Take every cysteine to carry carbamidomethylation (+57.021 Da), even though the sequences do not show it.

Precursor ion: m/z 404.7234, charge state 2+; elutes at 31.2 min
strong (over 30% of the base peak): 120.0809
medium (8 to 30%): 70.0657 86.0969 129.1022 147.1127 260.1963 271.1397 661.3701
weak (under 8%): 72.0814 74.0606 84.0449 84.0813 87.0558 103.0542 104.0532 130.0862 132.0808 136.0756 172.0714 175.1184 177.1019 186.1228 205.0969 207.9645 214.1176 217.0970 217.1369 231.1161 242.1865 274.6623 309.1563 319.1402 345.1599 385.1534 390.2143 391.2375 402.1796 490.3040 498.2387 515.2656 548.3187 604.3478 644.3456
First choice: FGNVMLK
ID confidence: confident, 99%
Not ruled out: none in contention
Formula: C37H61N9O9S
Calculated mass: 807.4313 Da
Precursor error: +1.2 ppm
Backbone bonds with an ion: 6 of 6
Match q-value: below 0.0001
Order not fixed by the main ion series: none
Assignments: 147.1127: y(1), 260.1963: y(2), 391.2375: y(3), 490.3040: y(4), 604.3478: y(5), 661.3701: y(6), 205.0969: b(2), 319.1402: b(3), 129.1022: y(1)-H2O, 130.0862: y(1)-NH3, 242.1865: y(2)-H2O, 644.3456: y(6)-NH3, 177.1019: a(2), 172.0714: GN internal, 186.1228: NV-CO internal, 214.1176: NV internal, 231.1161: VM internal, 271.1397: GNV internal, 345.1599: NVM internal, 402.1796: GNVM internal, 72.0814: Imm-V, 84.0813: Imm-K-NH3, 86.0969: Imm-L/I, 87.0558: Imm-N, 104.0532: Imm-M, 120.0809: Imm-F

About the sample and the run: Sampled organism(s): Burkholderia sp. H5.7(2011). The proteins were cleaved with trypsin. What were the spectra measured on? Q Exactive.